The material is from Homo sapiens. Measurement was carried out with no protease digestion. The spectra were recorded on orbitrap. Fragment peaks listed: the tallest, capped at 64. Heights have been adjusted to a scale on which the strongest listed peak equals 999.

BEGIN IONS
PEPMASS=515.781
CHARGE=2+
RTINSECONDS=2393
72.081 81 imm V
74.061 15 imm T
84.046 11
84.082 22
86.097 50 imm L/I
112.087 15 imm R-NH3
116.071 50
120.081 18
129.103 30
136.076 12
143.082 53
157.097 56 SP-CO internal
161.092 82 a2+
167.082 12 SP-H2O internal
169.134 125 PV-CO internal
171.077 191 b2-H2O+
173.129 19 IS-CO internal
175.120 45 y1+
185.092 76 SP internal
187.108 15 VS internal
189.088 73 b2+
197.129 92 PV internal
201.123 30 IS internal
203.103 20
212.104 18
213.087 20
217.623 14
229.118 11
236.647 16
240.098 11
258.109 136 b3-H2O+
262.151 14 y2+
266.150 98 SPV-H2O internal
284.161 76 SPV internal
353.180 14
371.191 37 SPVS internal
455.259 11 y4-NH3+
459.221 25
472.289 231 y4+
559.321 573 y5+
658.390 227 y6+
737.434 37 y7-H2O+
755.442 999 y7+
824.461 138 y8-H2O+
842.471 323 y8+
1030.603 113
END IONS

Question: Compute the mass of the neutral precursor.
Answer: Result 1029.547 Da; calc: (m/z − 1.00728) × 2.

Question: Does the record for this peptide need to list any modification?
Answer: None to report.

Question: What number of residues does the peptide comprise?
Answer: Residue count: 10.

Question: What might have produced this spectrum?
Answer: STSPVSPISR
Confidence: confident, 99%

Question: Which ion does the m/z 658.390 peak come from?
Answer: m/z: 658.390 | Ion: y6+ | Description: the last 6 residues (VSPISR), charge 1+

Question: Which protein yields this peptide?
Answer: SET-binding protein (SETBP1, Q9Y6X0), residues 606 to 615.

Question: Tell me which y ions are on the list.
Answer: y1, y2, y4, y5, y6, y7 and y8.

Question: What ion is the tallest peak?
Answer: The ion y7+ gives the peak at m/z 755.442; it corresponds to the last 7 residues (PVSPISR), charge 1+.